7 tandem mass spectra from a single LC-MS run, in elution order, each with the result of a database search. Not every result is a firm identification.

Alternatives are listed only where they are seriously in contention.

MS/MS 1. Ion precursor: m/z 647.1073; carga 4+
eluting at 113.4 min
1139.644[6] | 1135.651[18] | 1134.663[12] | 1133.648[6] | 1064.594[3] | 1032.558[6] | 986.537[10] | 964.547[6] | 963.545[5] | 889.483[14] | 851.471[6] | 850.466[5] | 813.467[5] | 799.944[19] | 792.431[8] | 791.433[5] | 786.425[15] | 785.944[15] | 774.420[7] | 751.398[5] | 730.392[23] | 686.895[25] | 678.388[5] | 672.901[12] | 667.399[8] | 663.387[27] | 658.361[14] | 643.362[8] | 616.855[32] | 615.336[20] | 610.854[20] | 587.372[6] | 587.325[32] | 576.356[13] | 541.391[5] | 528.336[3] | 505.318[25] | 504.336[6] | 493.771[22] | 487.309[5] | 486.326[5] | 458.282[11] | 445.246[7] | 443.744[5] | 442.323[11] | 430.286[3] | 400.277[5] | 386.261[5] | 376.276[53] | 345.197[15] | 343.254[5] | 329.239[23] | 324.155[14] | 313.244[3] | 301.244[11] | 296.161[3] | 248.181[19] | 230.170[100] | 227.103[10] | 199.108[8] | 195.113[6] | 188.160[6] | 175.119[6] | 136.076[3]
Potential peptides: {"[+229.1629]-DIEAQTQK[+229.1629]PEPPESAEK[+229.1629] as its M+1 isotope": "near certain, 99%"}
Fragment matches: 230.170 [intact tag]; 376.276 [y1]; 587.325 [b3]; 663.387 [y4]; 686.895 [b8^2]; 505.318 [y2]; 493.771 [y7^2]; 799.944 [b10^2]; 786.425 [b5]; 345.197 [b1]; 324.155 [internal-PEP]; 889.483 [y6]; 658.361 [b4]; 576.356 [y3]; 458.282 [b2]; 986.537 [y7]; 227.103 [internal-PE]; 199.108 [internal-PE-CO]; 792.431 [y5]; 445.246 [y6^2]; 774.420 [y5-H2O]; 587.372 [internal-TQK[+229.1629]]; 195.113 [internal-PP]; 487.309 [y2-H2O]; 791.433 [b10-NH3^2]; 486.326 [internal-QK[+229.1629]]; 678.388 [b8-NH3^2]; 430.286 [a2]

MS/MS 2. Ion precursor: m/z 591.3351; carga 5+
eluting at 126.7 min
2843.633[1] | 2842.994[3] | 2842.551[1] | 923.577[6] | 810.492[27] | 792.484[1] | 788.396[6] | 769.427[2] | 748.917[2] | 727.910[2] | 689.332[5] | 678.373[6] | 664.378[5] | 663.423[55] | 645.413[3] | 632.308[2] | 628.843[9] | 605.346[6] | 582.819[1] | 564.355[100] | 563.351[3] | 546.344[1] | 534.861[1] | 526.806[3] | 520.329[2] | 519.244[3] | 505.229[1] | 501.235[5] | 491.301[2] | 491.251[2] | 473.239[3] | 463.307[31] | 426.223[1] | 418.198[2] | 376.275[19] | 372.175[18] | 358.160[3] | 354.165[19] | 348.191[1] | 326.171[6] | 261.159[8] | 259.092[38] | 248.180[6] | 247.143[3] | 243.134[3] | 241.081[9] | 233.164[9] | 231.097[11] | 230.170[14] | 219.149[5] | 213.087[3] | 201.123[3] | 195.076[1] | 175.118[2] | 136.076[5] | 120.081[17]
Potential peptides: {"[+229.1629]-DTLTSRPAQGVVTTLENVSPPRRAR as its M+2 isotope": "toss-up, 60%"}
Fragment matches: 230.170 [intact tag]; 628.843 [b10^2]; 678.373 [b11^2]; 526.806 [y9^2]; 748.917 [y13^2]; 727.910 [b12^2]; 769.427 [b13-H2O^2]; 175.118 [y1]; 582.819 [y10-NH3^2]

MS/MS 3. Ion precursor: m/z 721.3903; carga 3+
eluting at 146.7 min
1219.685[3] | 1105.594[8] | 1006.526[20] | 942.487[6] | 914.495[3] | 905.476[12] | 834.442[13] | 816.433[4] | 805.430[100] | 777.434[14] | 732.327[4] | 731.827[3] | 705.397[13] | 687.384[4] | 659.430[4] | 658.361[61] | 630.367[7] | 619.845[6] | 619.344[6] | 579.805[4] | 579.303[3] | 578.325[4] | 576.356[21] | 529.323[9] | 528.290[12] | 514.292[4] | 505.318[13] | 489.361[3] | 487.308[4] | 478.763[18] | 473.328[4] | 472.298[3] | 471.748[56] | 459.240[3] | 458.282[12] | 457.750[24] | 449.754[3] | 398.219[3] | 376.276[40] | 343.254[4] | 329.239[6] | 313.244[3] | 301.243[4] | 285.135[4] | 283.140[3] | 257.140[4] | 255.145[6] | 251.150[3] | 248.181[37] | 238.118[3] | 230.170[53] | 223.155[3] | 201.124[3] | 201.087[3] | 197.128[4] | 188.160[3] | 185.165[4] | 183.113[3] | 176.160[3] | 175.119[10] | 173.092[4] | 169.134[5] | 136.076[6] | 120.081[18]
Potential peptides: {"[+229.1629]-VEAEFHLVTAEEAEK[+229.1629] as its M+2 isotope": "near certain, 99%"}
Fragment matches: 805.430 [b5]; 658.361 [b4]; 471.748 [b6^2]; 230.170 [intact tag]; 376.276 [y1]; 576.356 [y3]; 1006.526 [y7]; 120.081 [imm(F)]; 777.434 [a5]; 505.318 [y2]; 705.397 [y4]; 834.442 [y5]; 905.476 [y6]; 458.282 [b2]; 528.290 [b7^2]; 529.323 [b3]; 1105.594 [y8]; 630.367 [a4]; 329.239 [b1]; 619.845 [b9-H2O^2 isotope]; 619.344 [b9-H2O^2]; 942.487 [b6]; 687.384 [y4-H2O]; 285.135 [internal-FH]; 816.433 [y12^2]; 257.140 [internal-FH-CO]; 301.243 [a1]; 487.308 [y2-H2O]; 173.092 [internal-TA]; 914.495 [a6]; 201.087 [internal-EA]; 398.219 [internal-FHL]; 251.150 [internal-HL]; 183.113 [internal-VT-H2O]; 201.124 [internal-VT]; 223.155 [internal-HL-CO]

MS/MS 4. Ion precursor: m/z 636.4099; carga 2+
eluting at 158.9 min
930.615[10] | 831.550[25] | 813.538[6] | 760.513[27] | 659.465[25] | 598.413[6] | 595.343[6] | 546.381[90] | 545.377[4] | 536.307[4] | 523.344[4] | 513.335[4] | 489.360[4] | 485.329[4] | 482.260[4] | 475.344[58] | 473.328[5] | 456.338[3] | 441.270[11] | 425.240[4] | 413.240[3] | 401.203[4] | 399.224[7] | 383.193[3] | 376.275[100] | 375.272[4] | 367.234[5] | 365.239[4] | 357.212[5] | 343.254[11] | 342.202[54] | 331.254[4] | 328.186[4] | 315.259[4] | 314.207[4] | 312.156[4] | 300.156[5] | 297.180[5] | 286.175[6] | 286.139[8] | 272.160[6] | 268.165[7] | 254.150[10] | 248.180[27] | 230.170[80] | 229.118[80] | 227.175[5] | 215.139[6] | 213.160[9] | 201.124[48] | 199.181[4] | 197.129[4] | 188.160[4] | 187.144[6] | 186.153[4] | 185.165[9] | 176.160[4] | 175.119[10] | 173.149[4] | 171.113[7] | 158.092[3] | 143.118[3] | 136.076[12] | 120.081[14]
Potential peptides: {"DLIVATIAVK[+229.1629]": "near certain, 99%"}
Fragment matches: 376.275 [y1]; 546.381 [y3]; 230.170 [intact tag]; 229.118 [b2]; 475.344 [y2]; 342.202 [b3]; 201.124 [a2]; 760.513 [y5]; 659.465 [y4]; 831.550 [y6]; 441.270 [b4]; 930.615 [y7]; 254.150 [internal-VAT-H2O]; 213.160 [internal-IV]; 185.165 [internal-IV-CO]; 171.113 [internal-VA]; 268.165 [internal-ATI-H2O]; 187.144 [internal-TI-CO]; 813.538 [y6-H2O]; 272.160 [internal-VAT]; 595.343 [b6-H2O]; 215.139 [internal-TI]; 286.175 [internal-ATI]; 357.212 [internal-ATIA]; 227.175 [internal-LI]; 314.207 [a3]; 197.129 [internal-TI-H2O]; 199.181 [internal-LI-CO]; 143.118 [internal-VA-CO]

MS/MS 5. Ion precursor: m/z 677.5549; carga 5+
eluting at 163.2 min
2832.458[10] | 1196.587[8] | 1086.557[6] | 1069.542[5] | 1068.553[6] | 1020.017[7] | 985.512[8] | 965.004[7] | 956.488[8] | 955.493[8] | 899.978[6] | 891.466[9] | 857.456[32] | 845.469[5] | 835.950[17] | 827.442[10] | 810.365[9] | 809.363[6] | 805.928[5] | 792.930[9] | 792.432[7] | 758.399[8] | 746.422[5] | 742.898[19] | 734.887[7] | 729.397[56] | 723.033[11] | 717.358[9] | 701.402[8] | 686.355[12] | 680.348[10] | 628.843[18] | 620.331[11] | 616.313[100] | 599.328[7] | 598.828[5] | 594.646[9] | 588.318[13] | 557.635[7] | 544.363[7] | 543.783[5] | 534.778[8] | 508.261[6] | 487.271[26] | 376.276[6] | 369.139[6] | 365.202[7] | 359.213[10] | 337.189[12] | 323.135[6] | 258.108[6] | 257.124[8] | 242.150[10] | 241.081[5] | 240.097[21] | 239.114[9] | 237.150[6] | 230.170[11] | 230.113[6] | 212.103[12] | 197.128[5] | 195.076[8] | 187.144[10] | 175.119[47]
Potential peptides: {"[+229.1629]-EQELQQTLQQEQSVLDQLRGEAEAARR as its M+1 isotope": "very likely, 90%"}
Fragment matches: 616.313 [b3]; 729.397 [b4]; 175.119 [y1]; 857.456 [b5]; 487.271 [b2]; 240.097 [internal-QE-H2O]; 742.898 [y13^2]; 628.843 [y11^2]; 835.950 [y15^2]; 588.318 [a3]; 212.103 [internal-QT-H2O]; 337.189 [y6^2]; 686.355 [y12^2]; 620.331 [y11-NH3^2]; 230.170 [intact tag]; 827.442 [y15-NH3^2]; 242.150 [internal-LQ]; 359.213 [b1]; 891.466 [y16-NH3^2]; 792.930 [y14^2 isotope]; 985.512 [b6]; 701.402 [a4]; 257.124 [internal-QQ]; 955.493 [y17-H2O^2]; 557.635 [y15^3]; 1020.017 [y18-NH3^2]; 792.432 [y14^2]; 1068.553 [b7-H2O]; 237.150 [y4^2]; 258.108 [internal-QE]; 230.113 [internal-QT]; 899.978 [y16^2]; 1086.557 [b7]; 1069.542 [b7-NH3]

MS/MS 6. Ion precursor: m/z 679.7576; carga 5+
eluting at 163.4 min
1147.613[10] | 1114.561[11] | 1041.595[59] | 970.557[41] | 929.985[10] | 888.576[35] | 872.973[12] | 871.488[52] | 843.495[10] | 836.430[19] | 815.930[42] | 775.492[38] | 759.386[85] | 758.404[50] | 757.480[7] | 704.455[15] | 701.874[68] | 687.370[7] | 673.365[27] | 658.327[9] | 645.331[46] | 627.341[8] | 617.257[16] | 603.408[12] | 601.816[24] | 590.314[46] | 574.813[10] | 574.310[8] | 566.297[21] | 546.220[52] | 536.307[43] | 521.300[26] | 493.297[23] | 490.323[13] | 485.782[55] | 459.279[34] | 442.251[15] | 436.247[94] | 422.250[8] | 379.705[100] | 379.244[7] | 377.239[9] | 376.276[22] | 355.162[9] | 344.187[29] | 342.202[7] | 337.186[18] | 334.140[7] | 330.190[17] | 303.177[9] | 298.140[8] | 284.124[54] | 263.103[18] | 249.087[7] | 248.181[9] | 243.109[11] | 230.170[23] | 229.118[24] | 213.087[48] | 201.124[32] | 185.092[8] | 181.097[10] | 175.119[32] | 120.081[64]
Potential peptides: {"[+229.1629]-YM[+15.9949]NPAIVAPDAFDIIDLSAGGQLTTDQRR as its M+1 isotope": "likely, 75%", "[+229.1629]-YM[+15.9949]N[+0.9840]PAIVAPDAFDIIDLSAGGQLTTDQRR": "long shot, 5%"}
The extra dalton could be deamidation or an isotope peak.
Fragment matches for the first candidate: 759.386 [y14^2]; 701.874 [y13^2]; 120.081 [imm(F)]; 1041.595 [b8-CH4SO]; 284.124 [internal-APD]; 546.220 [internal-PDAFD]; 871.488 [b6-CH4SO]; 758.404 [b5-CH4SO]; 213.087 [internal-PD]; 645.331 [y12^2]; 590.314 [b3-CH4SO]; 815.930 [y15^2]; 970.557 [b7-CH4SO]; 459.279 [y3]; 201.124 [internal-LS]; 175.119 [y1]; 229.118 [internal-DI]; 601.816 [y11^2]; 230.170 [intact tag]; 566.297 [y10^2]; 263.103 [internal-FD]; 442.251 [y3-NH3]; 1114.561 [y10-NH3]; 243.109 [internal-GGQ]; 929.985 [y17^2]; 355.162 [internal-APDA]; 658.327 [y5-NH3]; 574.310 [y4]; 185.092 [internal-PD-CO]; 687.370 [b4-CH4SO]; 334.140 [internal-DAF]; 342.202 [internal-DII]

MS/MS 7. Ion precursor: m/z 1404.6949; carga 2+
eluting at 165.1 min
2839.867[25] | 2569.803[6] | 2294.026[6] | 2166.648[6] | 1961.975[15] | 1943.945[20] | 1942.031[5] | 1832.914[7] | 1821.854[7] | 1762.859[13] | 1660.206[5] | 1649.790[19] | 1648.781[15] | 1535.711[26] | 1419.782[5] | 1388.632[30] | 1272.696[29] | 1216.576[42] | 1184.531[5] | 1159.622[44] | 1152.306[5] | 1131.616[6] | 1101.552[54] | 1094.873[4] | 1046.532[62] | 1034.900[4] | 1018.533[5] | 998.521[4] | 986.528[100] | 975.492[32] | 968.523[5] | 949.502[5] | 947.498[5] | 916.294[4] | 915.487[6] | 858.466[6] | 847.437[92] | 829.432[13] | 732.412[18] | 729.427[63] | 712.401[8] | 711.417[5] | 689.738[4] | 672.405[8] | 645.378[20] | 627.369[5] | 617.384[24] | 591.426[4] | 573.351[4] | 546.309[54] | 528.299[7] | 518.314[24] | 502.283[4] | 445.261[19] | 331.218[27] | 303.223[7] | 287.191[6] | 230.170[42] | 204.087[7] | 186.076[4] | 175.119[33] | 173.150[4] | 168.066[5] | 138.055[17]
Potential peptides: {"[+229.1629]-TGGTVSDQALLFGDDDAGEGPSSLIR as its M+1 isotope": "near certain, 99%"}
Fragment matches: 986.528 [y10]; 847.437 [b7]; 729.427 [y7]; 1046.532 [b9]; 1101.552 [y11]; 546.309 [b4]; 1159.622 [b10]; 1216.576 [y12]; 230.170 [intact tag]; 175.119 [y1]; 975.492 [b8]; 1388.632 [y14]; 1272.696 [b11]; 331.218 [b1]; 1535.711 [y15]; 518.314 [a4]; 617.384 [a5]; 645.378 [b5]; 1943.945 [y19-NH3]; 445.261 [b3]; 1649.790 [y16 isotope]; 732.412 [b6]; 1648.781 [y16]; 829.432 [b7-H2O]; 712.401 [y7-NH3]; 672.405 [y6]; 1821.854 [b16]; 303.223 [a1]; 528.299 [b4-H2O]; 1832.914 [y18]; 1131.616 [a10]; 915.487 [y9]; 858.466 [y8]; 1419.782 [b12]; 968.523 [y10-H2O]; 711.417 [y7-H2O]; 1018.533 [a9]; 627.369 [b5-H2O]; 947.498 [a8]

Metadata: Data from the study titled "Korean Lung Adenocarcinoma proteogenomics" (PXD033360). The sample was prepared from Homo sapiens. Recorded for this sample: material: lung tissue; clinical group: never-smoker lung adenocarcinoma without EGFR or ALK alteration; extract: tryptic peptides, high-pH reversed-phase fraction, global proteome; fraction: 21. Proteins were proteolysed with trypsin. MS/MS on Q Exactive, fragmentation by HCD.